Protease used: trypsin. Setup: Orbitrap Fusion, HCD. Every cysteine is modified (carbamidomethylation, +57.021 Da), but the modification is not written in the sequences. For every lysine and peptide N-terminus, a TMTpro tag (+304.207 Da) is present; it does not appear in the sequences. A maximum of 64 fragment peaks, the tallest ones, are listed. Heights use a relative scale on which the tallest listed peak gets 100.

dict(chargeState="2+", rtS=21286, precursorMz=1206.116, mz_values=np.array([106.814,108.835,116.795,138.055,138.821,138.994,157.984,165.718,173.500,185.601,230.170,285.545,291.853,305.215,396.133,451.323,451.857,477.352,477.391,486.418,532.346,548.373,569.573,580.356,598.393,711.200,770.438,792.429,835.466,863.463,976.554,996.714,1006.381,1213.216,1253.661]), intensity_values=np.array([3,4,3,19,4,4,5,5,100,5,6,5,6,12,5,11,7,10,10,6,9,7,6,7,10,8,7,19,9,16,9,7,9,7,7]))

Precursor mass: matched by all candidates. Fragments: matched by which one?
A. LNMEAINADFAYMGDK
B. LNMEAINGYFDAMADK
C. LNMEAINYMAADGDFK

C; LNMEAINYMAADGDFK. Matched b and y fragment ions: 5 for A, 5 for B and 8 for C.

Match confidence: high, 99%
Peak assignments: 792.429 b4, 863.463 b5, 305.215 intact tag, 451.323 y1, 598.393 y2, 532.346 b2, 976.554 b6, 770.438 y4, 1253.661 b8